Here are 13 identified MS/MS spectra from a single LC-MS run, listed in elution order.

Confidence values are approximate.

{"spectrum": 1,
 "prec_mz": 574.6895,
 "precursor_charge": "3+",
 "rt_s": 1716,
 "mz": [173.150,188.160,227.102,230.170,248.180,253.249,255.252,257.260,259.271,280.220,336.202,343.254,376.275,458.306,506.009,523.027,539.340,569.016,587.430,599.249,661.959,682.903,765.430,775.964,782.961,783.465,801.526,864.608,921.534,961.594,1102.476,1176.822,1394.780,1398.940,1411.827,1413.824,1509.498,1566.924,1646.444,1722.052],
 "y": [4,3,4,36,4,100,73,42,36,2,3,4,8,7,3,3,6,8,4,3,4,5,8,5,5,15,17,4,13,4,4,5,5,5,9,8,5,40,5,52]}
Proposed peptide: [TMT6plex]-K[TMT6plex]VDRPEYK[TMT6plex] (90%)
Monoisotopic mass: 1721.0444 Da; Precursor mass error: +1.3 ppm; Stretches of unproven order: V2-D3, P5-E6
Fragment assignments:
whole tag: 230.170
y1: 376.275
y2: 539.340
prec-NH3^3+: 569.016
b1: 587.430
y4: 765.430
b3: 801.526
y5: 921.534
prec: 1722.052

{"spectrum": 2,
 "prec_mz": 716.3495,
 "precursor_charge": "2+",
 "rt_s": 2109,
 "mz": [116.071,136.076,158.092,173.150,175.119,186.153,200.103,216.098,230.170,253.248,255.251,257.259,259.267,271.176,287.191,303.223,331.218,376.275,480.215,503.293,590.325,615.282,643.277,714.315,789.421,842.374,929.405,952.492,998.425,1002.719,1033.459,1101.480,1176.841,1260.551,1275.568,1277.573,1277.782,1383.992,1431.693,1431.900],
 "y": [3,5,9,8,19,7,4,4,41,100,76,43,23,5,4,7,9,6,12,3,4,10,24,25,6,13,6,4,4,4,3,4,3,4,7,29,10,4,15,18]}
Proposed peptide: [+229.1629]-TC[+45.9877]YAQSSQIR (90%)
Fragment assignments:
imm. Y: 136.076
y1-NH3: 158.092
y1: 175.119
whole tag: 230.170
y2-NH3: 271.176
a1: 303.223
b1: 331.218
b2: 480.215
y4: 503.293
y5: 590.325
a3: 615.282
b3: 643.277
b4: 714.315
y7: 789.421
b5: 842.374
b6: 929.405
y8: 952.492
b7-H2O: 998.425
y9: 1101.480
prec: 1431.693

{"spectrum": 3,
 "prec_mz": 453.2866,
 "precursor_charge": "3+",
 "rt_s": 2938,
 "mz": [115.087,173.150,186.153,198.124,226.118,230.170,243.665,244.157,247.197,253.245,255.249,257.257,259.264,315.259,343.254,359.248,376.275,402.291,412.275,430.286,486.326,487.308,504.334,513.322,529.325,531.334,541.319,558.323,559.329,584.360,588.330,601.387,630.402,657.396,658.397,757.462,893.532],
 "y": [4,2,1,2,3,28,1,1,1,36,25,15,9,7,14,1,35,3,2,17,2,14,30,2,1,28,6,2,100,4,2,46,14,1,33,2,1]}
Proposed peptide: [TMT6plex]-LSEVVPQK[TMT6plex] (99%)
Monoisotopic mass: 1356.8382 Da; Precursor mass error: -0.2 ppm; Stretches of unproven order: none
Fragment assignments:
int PQ-CO: 198.124
int PQ: 226.118
whole tag: 230.170
y2-NH3^2+: 244.157
a1: 315.259
b1: 343.254
y1-NH3: 359.248
y1: 376.275
a2: 402.291
b2-H2O: 412.275
b2: 430.286
y2-H2O: 486.326
y2-NH3: 487.308
y2: 504.334
a3: 531.334
b3-H2O: 541.319
b3: 559.329
y3-NH3: 584.360
y3: 601.387
a4: 630.402
b4: 658.397
b5: 757.462

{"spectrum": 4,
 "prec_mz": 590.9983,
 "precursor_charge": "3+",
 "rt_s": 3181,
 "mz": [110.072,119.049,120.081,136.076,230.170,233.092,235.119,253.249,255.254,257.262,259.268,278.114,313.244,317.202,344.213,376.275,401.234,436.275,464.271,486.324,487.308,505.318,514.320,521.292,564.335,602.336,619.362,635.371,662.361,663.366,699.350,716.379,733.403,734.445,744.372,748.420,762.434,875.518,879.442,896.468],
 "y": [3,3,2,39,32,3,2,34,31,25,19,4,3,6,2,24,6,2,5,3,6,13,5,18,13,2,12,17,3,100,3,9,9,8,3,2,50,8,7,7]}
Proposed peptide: [TMT6plex]-SFGAAVIYNNEK[TMT6plex] (99%)
Monoisotopic mass: 1769.9718 Da; Precursor mass error: +0.7 ppm; Stretches of unproven order: none
Fragment assignments:
imm. F: 120.081
imm. Y: 136.076
whole tag: 230.170
int YN: 278.114
b1: 317.202
y1: 376.275
a2: 436.275
b2: 464.271
y2-H2O: 487.308
y2: 505.318
b3: 521.292
y3-NH3: 602.336
y3: 619.362
a5: 635.371
b5: 663.366
y4-NH3: 716.379
y4: 733.403
b6: 762.434
b7: 875.518
y5-NH3: 879.442
y5: 896.468

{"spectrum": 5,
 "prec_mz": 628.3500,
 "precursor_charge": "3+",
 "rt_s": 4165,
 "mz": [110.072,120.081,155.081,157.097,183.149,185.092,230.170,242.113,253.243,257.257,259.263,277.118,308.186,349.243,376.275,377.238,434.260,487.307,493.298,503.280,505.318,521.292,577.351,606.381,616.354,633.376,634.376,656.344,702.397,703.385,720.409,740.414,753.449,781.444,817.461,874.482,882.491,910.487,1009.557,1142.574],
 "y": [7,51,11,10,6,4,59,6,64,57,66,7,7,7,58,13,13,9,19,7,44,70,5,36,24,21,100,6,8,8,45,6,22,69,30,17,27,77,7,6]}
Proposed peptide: [TMT6plex]-FGSLFEVGPSQEK[TMT6plex] (99%)
Monoisotopic mass: 1882.0242 Da; Precursor mass error: +2.1 ppm; Stretches of unproven order: none
Fragment assignments:
imm. F: 120.081
int GP: 155.081
int VG: 157.097
int PS: 185.092
whole tag: 230.170
int GPS: 242.113
int FE: 277.118
y3-H2O^2+: 308.186
a1: 349.243
y1: 376.275
b1: 377.238
b2: 434.260
y2-H2O: 487.307
a3: 493.298
b3-H2O: 503.280
y2: 505.318
b3: 521.292
a4: 606.381
y3: 633.376
b4: 634.376
y4-H2O: 702.397
y4-NH3: 703.385
y4: 720.409
a5: 753.449
b5: 781.444
y5: 817.461
y6: 874.482
a6: 882.491
b6: 910.487
b7: 1009.557

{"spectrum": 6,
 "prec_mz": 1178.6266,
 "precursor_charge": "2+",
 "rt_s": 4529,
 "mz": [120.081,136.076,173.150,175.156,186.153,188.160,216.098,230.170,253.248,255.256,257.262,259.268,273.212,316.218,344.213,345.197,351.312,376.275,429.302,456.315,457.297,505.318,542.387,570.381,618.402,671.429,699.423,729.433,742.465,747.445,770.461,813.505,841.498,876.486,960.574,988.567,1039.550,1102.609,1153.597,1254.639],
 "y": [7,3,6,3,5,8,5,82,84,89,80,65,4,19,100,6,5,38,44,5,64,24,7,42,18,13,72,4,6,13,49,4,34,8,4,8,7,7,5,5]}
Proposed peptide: [TMT6plex]-NILEAAFNTNYEEIEK[TMT6plex] (99%)
Monoisotopic mass: 2355.2364 Da; Precursor mass error: +1.0 ppm; Stretches of unproven order: none
Fragment assignments:
imm. F: 120.081
imm. Y: 136.076
int NT: 216.098
whole tag: 230.170
a1: 316.218
b1: 344.213
y1: 376.275
a2: 429.302
b2: 457.297
y2: 505.318
a3: 542.387
b3: 570.381
y3: 618.402
a4: 671.429
b4: 699.423
y4-H2O: 729.433
a5: 742.465
y4: 747.445
b5: 770.461
a6: 813.505
b6: 841.498
y5: 876.486
a7: 960.574
b7: 988.567
y6: 1039.550
b8: 1102.609
y7: 1153.597
y8: 1254.639

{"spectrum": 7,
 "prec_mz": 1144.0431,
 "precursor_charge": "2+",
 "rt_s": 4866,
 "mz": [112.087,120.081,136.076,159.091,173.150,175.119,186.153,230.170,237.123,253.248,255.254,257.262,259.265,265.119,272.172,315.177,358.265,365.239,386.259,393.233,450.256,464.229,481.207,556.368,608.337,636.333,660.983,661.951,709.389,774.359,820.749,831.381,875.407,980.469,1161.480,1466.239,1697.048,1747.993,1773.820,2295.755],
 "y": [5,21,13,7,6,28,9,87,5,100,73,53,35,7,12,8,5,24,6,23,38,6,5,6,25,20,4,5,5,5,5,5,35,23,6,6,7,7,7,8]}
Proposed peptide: [TMT6plex]-YGWTGGEIGFDTYFSMAR (90%)
Monoisotopic mass: 2286.0618 Da; Precursor mass error: +4.3 ppm; Stretches of unproven order: T4-E7, I8-D11, Y13-F14, S15-A17
Fragment assignments:
imm. R-NH3: 112.087
imm. F: 120.081
imm. Y: 136.076
imm. W: 159.091
y1: 175.119
whole tag: 230.170
a1: 365.239
b1: 393.233
b2: 450.256
y4: 464.229
a3: 608.337
b3: 636.333
y6: 774.359
y7: 875.407
b7: 980.469

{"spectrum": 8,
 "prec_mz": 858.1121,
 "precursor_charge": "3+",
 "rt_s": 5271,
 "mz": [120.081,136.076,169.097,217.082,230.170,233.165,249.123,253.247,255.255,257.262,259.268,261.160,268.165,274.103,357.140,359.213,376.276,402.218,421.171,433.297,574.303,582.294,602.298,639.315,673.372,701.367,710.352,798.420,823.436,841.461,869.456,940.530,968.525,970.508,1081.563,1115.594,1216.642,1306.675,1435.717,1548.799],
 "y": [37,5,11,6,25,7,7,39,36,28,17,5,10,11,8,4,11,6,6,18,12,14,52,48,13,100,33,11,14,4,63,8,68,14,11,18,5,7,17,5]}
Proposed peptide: [+229.1629]-ENEVPAVFTGDTLFIAGC[+45.9877]GK[+229.1629] (90%)
Fragment assignments:
imm. F: 120.081
int PA: 169.097
int DT: 217.082
whole tag: 230.170
int LF-CO: 233.165
int FT: 249.123
int LF: 261.160
int VPA: 268.165
int TGD: 274.103
b1: 359.213
y1: 376.276
int FTGD: 421.171
y2: 433.297
a3: 574.303
y3: 582.294
b3: 602.298
y4: 639.315
a4: 673.372
b4: 701.367
y5: 710.352
b5: 798.420
y6: 823.436
a6: 841.461
b6: 869.456
a7: 940.530
b7: 968.525
y7: 970.508
b8: 1115.594
b9: 1216.642

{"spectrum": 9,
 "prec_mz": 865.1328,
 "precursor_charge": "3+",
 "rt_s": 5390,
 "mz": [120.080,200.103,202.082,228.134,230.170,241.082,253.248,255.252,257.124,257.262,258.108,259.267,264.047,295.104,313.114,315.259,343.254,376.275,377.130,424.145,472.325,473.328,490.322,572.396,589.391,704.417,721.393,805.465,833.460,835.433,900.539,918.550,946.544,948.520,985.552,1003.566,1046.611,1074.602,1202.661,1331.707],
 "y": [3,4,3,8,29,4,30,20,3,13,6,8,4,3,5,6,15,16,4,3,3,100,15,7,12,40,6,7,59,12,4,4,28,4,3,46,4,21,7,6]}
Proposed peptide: [+229.1629]-IFVDELGAQENSLINC[+45.9877]VPK[+229.1629] (90%)
Fragment assignments:
imm. F: 120.080
int AQ: 200.103
int NS: 202.082
int IN: 228.134
whole tag: 230.170
int GAQ: 257.124
int QE: 258.108
int NC[+45.9877]: 264.047
a1: 315.259
b1: 343.254
y1: 376.275
int INC[+45.9877]: 377.130
y2: 473.328
b2: 490.322
y3: 572.396
b3: 589.391
b4: 704.417
y4: 721.393
a5: 805.465
b5: 833.460
y5: 835.433
a6: 918.550
b6: 946.544
y6: 948.520
b7-H2O: 985.552
b7: 1003.566
a8: 1046.611
b8: 1074.602
b9: 1202.661
b10: 1331.707

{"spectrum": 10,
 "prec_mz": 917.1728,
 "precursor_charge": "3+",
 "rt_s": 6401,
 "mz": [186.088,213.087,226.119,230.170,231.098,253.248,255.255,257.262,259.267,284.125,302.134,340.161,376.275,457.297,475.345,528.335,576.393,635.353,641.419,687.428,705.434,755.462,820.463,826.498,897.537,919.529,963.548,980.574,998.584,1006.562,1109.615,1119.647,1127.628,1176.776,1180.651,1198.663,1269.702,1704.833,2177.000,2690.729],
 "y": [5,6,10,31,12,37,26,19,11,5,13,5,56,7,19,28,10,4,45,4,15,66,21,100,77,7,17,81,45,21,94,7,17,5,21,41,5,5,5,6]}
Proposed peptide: [+229.1629]-INAINAATEAAC[+45.9877]LVLSVDETVK[+229.1629] (90%)
Fragment assignments:
int NA: 186.088
int TE-H2O: 213.087
whole tag: 230.170
int TE: 231.098
int ATE-H2O: 284.125
int ATE: 302.134
y1: 376.275
b2: 457.297
y2: 475.345
b3: 528.335
y3: 576.393
b4: 641.419
y4-H2O: 687.428
y4: 705.434
b5: 755.462
y5: 820.463
b6: 826.498
b7: 897.537
y6: 919.529
b8-H2O: 980.574
b8: 998.584
y7: 1006.562
b9-H2O: 1109.615
y8: 1119.647
b9: 1127.628
b10-H2O: 1180.651
b10: 1198.663
b11: 1269.702

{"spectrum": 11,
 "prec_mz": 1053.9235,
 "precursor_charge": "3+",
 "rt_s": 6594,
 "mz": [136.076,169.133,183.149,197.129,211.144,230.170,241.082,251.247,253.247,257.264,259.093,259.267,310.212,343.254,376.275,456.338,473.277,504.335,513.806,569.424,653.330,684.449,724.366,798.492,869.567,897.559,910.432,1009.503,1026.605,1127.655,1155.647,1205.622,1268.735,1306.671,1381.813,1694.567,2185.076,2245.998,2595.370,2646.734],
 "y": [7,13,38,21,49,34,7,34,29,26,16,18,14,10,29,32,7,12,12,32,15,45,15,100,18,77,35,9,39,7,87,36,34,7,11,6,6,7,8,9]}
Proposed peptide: [+229.1629]-LLIDNVEELLPIVYTPVVGEAC[+45.9877]QK[+229.1629] (90%)
Fragment assignments:
imm. Y: 136.076
int PV-CO: 169.133
int LP-CO: 183.149
int PV: 197.129
int LP: 211.144
whole tag: 230.170
int EE-H2O: 241.082
int EE: 259.093
int PIV: 310.212
b1: 343.254
y1: 376.275
b2: 456.338
int PIVY: 473.277
y2: 504.335
b3: 569.424
y3: 653.330
b4: 684.449
y4: 724.366
b5: 798.492
a6: 869.567
b6: 897.559
y6: 910.432
y7: 1009.503
b7: 1026.605
a8: 1127.655
b8: 1155.647
y9: 1205.622
b9: 1268.735
y10: 1306.671
b10: 1381.813

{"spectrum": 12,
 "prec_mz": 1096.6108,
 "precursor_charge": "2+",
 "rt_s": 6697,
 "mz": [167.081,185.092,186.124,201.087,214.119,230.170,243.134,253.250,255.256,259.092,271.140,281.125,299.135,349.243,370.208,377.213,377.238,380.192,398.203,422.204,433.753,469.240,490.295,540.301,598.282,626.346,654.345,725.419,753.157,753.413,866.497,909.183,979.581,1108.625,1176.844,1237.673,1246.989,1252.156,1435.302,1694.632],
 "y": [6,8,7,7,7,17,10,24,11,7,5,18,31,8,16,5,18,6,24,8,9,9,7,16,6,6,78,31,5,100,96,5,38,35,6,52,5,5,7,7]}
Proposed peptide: [TMT6plex]-FYNVLIEELPSNVAELL (98%)
Monoisotopic mass: 2191.1979 Da; Precursor mass error: +4.2 ppm; Stretches of unproven order: L9-L17
Fragment assignments:
int PS-H2O: 167.081
int PS: 185.092
int NV-CO: 186.124
int AE: 201.087
int NV: 214.119
whole tag: 230.170
int IE: 243.134
int EE: 259.092
int PSN-H2O: 281.125
int PSN: 299.135
a1: 349.243
b1: 377.238
int PSNV: 398.203
int PSNVA: 469.240
b2: 540.301
int PSNVAE: 598.282
a3: 626.346
b3: 654.345
a4: 725.419
b4: 753.413
b5: 866.497
b6: 979.581
b7: 1108.625
b8: 1237.673

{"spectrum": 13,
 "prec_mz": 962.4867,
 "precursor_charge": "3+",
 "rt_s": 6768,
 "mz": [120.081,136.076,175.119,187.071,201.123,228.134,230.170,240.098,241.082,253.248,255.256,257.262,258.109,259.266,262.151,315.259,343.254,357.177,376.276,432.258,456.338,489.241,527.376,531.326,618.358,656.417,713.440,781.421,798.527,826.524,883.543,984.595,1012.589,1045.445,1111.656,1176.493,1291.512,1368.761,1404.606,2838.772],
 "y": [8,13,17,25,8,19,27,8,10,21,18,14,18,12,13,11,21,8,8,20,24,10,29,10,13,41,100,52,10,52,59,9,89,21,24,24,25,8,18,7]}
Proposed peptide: [+229.1629]-ILAEGIGEVQEIIDMC[+45.9877]DYSVGLSR (90%)
Fragment assignments:
imm. Y: 136.076
y1: 175.119
int EG: 187.071
int LS: 201.123
int VQ: 228.134
whole tag: 230.170
int QE-H2O: 240.098
int QE: 258.109
y2: 262.151
a1: 315.259
b1: 343.254
int EVQ: 357.177
y4: 432.258
b2: 456.338
b3: 527.376
y5: 531.326
y6: 618.358
b4: 656.417
b5: 713.440
y7: 781.421
a6: 798.527
b6: 826.524
b7: 883.543
a8: 984.595
b8: 1012.589
y9: 1045.445
b9: 1111.656
y10: 1176.493
y11: 1291.512
b11: 1368.761
y12: 1404.606

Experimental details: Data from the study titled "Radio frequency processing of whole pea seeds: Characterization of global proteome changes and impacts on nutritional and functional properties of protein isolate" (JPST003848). Organism: Lathyrus oleraceus subsp. oleraceus. Experimental condition: material: seed protein isolate. Protein cleavage by trypsin. Data were collected on Q Exactive.